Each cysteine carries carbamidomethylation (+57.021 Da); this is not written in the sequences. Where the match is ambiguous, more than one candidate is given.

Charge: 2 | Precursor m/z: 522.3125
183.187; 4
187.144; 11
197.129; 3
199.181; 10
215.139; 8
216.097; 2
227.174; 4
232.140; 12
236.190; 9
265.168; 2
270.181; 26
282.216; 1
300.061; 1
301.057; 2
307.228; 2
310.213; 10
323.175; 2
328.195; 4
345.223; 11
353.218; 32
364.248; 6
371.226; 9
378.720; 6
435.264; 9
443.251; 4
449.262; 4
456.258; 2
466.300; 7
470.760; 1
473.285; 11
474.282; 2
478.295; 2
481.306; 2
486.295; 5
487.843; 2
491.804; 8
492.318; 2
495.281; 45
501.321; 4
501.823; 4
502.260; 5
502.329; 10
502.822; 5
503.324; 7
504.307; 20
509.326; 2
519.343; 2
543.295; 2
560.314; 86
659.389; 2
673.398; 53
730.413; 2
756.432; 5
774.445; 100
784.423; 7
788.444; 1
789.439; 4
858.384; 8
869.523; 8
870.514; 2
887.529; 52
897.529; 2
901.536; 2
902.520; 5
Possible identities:
1. [Carbamyl]-ILTLSQIGR (99%)
Elemental formula: C45H82N14O14
Share of listed intensity explained: 66%
Species: Homo sapiens
Neutral mass: 1042.610 Da
Peak identities:
774.445: y7
560.314: y5
673.398: y6
887.529: y8
353.218: b3-18
270.181: b2
232.140: y2
345.223: y3
187.144: int(LT-28)
473.285: y4
435.264: y8-18^2+
371.226: b3
215.139: int(LT)
466.300: b4-18
378.720: y7-18^2+
756.432: y7-18
328.195: y3-17
197.129: int(LT-18)
216.097: int(SQ)
456.258: y4-17

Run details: Sample organism: Homo sapiens. Experimental condition: strain: BT-474; material: cultured breast cancer cells; extract: full proteome, hydrophilic strong anion exchange fractionation; fraction: 3. Proteolysis was carried out with trypsin. Tandem mass spectra were obtained by HCD.